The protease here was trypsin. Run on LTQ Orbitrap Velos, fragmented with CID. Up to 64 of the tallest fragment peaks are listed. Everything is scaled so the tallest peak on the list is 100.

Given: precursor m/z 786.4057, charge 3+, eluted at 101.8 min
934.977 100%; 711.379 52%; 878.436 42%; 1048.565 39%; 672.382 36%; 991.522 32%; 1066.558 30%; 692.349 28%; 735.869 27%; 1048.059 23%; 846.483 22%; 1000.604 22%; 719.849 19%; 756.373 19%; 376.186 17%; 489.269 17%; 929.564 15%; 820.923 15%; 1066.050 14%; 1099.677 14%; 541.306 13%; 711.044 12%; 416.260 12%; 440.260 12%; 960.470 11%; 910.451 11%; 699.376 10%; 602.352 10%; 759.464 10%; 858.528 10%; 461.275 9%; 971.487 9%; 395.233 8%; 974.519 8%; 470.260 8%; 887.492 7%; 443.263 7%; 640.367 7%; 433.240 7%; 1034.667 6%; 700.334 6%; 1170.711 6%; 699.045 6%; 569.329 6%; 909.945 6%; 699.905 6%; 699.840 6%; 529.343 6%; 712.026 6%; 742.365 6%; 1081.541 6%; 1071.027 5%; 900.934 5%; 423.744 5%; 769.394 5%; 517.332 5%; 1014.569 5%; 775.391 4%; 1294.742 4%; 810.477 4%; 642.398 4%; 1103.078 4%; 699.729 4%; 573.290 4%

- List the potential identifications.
  FDLILDAVSGDHDLGPYLGALR (confidence 0.99)

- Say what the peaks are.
  y4	416.260
y5	529.343
y7++	395.233
y8	846.483
y8++	423.744
y13++	692.349
y14++	735.869
y16++	820.923
y17++	878.436
y18++	934.977
y19++	991.522
y20++	1048.059
y20+++	699.045
b3	376.186
b4	489.269
b5	602.352
b8	887.492
b9	974.519
b14++	756.373
b18++	971.487
b6-H2O	699.376
a4	461.275
y20++ isotope	1048.565